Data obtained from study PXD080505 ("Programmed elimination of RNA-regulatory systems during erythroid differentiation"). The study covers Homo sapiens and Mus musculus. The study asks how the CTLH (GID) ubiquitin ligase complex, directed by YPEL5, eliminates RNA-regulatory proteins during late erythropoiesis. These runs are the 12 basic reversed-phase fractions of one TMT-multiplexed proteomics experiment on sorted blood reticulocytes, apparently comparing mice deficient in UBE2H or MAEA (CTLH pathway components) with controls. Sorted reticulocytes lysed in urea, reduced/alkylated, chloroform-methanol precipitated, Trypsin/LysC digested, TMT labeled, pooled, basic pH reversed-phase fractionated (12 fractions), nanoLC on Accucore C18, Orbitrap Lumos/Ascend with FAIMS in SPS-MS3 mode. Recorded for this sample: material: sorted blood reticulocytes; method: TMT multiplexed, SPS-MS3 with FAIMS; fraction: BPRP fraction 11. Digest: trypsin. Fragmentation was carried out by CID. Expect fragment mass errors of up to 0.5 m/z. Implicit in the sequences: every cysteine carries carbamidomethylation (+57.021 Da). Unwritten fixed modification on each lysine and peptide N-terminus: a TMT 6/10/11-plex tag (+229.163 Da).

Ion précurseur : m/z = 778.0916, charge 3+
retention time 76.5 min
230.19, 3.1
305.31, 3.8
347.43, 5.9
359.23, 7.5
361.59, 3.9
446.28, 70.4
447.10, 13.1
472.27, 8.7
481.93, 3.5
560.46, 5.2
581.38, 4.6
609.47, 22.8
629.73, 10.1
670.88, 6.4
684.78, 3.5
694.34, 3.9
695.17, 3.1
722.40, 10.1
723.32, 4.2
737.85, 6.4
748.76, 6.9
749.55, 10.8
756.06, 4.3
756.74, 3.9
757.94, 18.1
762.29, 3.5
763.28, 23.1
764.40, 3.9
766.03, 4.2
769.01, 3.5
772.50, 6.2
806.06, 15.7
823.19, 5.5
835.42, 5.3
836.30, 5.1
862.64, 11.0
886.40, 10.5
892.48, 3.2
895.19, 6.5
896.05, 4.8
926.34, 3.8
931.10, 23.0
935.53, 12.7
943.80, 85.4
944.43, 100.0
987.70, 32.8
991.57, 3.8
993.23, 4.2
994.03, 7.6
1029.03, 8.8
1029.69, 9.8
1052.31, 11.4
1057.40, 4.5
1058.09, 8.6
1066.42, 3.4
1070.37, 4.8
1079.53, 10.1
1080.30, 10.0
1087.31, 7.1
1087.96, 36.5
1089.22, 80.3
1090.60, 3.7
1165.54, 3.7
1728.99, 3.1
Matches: no confident match
Measured neutral mass: 2331.253 Da